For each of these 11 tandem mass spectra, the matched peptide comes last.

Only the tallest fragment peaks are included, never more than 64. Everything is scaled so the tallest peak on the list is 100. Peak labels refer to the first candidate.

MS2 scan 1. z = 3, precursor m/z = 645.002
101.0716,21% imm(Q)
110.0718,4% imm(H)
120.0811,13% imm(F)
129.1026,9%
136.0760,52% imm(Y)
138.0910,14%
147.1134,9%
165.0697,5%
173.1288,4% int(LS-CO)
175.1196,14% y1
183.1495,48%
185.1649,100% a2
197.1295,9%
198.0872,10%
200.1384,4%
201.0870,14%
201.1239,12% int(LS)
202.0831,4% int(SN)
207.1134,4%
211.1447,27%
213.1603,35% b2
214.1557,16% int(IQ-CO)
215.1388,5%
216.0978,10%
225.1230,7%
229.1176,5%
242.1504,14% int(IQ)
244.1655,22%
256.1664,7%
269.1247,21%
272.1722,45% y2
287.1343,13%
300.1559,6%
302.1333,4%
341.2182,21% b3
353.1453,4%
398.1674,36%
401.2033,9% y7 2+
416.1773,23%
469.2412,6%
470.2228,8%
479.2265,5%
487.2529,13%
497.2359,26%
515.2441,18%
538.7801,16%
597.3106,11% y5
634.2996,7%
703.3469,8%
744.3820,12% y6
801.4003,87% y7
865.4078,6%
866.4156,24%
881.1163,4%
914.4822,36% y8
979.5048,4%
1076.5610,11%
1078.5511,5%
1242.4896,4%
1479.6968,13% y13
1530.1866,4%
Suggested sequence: VIQLSSNNYLGFTSHPR (99%)
Source protein: 8-amino-7-oxononanoate synthase 1 (kbl, O31777)

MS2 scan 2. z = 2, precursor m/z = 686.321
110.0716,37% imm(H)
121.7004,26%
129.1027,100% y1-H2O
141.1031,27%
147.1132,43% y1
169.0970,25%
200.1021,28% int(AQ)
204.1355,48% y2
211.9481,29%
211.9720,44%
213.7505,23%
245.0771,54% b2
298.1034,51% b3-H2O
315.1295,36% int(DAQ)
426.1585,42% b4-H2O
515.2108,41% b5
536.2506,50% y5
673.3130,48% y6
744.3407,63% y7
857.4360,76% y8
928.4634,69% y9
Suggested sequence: EDAQAIAHGC[+71.0371]TGK (90%)
Source protein: Argininosuccinate synthase (argG, O34347)

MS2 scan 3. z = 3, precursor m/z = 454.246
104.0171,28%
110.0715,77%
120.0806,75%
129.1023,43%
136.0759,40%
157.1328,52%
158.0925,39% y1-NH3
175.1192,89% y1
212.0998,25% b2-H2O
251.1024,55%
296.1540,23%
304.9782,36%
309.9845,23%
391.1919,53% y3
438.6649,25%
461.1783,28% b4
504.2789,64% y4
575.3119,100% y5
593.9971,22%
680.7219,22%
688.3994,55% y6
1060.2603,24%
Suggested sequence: QTGC[+71.0371]LVIAISER (90%)
Source protein: DNA integrity scanning protein DisA (disA, P37573)

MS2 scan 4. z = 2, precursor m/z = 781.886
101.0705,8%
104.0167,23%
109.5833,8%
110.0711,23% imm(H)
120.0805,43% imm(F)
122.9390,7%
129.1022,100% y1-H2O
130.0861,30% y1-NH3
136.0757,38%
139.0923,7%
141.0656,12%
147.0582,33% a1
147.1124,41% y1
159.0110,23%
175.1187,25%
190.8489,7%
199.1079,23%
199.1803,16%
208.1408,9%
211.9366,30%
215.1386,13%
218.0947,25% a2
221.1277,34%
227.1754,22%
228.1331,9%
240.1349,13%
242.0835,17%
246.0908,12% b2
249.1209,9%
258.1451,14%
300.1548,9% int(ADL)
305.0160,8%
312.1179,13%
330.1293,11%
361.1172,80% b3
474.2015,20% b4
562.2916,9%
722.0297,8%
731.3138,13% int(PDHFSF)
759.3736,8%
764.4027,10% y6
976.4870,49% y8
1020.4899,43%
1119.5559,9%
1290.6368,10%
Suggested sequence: C[+71.0371]ADLLPDHFSFVK (90%)
Source protein: Chaperone protein HtpG (htpG, P46208)

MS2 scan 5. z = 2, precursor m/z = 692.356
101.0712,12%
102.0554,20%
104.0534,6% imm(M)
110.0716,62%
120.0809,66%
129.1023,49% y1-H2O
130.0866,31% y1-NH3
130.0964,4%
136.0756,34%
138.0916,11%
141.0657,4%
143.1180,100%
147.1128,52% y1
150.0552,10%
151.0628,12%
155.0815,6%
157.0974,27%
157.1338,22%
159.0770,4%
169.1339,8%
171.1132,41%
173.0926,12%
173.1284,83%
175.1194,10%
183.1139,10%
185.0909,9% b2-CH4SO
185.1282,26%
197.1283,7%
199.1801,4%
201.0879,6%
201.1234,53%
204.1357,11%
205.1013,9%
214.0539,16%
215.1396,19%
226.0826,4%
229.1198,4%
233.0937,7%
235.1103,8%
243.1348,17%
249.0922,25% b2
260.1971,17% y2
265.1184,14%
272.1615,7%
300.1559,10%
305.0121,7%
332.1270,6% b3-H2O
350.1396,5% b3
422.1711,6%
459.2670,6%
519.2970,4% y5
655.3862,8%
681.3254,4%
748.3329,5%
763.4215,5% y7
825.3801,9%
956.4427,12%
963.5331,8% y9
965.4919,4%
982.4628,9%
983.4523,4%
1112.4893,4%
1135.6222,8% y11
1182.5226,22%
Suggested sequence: TM(+15.99)TASLMLGAMLK (99%)
Source protein: 33 kDa chaperonin (hslO, P37565)

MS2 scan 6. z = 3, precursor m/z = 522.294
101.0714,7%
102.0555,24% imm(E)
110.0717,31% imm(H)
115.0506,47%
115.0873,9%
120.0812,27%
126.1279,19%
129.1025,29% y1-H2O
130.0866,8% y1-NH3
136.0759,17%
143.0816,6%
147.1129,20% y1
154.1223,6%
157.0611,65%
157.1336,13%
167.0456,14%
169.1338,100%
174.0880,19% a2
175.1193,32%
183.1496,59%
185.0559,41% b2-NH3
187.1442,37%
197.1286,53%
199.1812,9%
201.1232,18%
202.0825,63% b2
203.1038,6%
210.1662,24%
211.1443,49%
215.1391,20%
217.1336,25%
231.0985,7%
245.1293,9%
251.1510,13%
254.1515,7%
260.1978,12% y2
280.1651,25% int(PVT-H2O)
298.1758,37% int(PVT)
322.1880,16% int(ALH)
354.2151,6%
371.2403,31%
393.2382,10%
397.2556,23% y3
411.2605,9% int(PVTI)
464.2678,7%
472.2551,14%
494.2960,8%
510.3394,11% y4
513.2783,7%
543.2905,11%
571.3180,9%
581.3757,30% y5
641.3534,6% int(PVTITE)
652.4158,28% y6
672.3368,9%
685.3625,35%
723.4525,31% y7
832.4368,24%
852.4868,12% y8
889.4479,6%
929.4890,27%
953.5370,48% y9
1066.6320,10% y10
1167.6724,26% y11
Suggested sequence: SNPVTITEAAALHIK (99%)
Source protein: Uncharacterized protein SufA (sufA, O32113)

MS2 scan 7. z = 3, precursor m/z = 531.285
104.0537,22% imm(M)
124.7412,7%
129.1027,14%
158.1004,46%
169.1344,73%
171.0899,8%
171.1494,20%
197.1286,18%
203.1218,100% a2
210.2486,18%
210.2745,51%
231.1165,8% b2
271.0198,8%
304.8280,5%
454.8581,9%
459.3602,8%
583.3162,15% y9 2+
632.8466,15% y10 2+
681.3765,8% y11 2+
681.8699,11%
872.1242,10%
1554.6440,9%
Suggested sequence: MVPVETVFNRFPR (90%)
Source protein: Chemotaxis protein CheA (cheA, P29072)

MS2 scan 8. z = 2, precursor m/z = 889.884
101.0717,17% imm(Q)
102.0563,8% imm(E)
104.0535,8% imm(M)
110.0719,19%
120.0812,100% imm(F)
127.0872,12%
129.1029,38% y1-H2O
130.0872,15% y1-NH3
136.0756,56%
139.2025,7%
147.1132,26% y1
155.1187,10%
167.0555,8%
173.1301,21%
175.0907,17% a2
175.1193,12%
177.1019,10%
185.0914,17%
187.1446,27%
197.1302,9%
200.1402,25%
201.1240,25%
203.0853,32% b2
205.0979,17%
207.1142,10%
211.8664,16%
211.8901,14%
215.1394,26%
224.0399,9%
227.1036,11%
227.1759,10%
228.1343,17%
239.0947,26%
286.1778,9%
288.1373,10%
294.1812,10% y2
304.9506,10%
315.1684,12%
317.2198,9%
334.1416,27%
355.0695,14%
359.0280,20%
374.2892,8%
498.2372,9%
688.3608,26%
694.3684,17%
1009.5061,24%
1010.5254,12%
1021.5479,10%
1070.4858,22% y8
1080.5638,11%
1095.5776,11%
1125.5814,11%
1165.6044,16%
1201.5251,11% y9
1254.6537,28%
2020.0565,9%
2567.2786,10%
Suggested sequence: AMLDM(+15.99)MAQFDEWFK (85%); else AMLDMM(+15.99)AQFDEWFK (5%)
Source protein: Uncharacterized protein YtxK (ytxK, P37876)

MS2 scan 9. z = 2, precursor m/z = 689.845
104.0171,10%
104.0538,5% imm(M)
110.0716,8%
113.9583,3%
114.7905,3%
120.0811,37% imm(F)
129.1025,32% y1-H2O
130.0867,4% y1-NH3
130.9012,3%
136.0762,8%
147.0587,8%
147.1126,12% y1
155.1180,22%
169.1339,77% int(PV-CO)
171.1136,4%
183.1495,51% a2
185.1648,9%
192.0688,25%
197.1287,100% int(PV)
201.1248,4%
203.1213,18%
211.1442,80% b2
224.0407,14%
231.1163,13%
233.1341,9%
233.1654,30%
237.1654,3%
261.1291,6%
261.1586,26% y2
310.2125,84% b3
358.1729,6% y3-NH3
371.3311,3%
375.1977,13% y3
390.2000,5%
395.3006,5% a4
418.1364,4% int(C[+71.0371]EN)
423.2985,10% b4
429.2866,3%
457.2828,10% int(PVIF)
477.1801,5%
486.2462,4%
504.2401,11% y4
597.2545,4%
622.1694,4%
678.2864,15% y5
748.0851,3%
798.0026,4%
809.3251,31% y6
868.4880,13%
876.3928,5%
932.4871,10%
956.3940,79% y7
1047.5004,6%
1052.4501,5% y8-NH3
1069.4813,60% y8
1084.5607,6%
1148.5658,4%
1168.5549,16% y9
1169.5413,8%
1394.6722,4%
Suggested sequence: LPVIFMC[+71.0371]ENNK (90%)
Source protein: 2-oxoisovalerate dehydrogenase subunit alpha (bfmBAA, P37940)

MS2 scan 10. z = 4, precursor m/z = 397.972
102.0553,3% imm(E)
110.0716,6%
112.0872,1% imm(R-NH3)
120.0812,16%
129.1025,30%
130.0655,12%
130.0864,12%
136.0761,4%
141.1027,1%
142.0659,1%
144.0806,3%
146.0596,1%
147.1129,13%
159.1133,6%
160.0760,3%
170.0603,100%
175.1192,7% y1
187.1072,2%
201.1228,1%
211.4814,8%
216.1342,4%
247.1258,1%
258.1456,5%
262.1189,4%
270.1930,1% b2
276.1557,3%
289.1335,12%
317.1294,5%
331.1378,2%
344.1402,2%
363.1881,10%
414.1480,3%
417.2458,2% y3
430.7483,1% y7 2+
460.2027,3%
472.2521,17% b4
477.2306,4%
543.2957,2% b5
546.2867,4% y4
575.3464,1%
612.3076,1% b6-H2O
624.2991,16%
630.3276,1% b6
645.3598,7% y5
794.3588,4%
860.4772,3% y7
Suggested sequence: RLSDASVSKVEIER (90%)
Source protein: Small ribosomal subunit protein uS3 (rpsC, P21465)

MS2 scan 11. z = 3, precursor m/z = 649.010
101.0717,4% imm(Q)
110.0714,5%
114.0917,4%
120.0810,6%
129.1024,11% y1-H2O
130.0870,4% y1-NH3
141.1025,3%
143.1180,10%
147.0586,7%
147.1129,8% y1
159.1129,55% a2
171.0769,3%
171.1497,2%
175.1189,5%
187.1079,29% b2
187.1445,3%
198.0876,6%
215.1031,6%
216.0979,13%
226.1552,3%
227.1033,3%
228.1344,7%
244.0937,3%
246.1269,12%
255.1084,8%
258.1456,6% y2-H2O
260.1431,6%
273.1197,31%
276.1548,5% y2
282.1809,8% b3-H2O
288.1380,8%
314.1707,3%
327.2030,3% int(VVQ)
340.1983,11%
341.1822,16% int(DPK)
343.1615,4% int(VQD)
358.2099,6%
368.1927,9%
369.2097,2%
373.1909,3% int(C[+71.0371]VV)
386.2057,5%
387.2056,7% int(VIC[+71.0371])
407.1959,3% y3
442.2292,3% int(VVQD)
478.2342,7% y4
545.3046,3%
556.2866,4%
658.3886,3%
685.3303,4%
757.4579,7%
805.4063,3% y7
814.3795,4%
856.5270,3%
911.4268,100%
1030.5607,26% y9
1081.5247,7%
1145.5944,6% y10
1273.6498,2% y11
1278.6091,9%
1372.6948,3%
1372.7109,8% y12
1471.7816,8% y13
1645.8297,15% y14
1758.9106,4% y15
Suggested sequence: SVIC[+71.0371]VVQDPKDVIAMEK (90%)
Source protein: Recombination protein RecR (recR, P24277)

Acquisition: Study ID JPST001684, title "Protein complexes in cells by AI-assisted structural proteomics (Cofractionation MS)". Origin (species): Bacillus subtilis subsp. subtilis str. 168. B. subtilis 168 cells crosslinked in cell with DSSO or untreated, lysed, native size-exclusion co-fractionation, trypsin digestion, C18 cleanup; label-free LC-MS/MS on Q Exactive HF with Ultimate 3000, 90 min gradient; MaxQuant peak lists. Proteins were subjected to digestion with trypsin.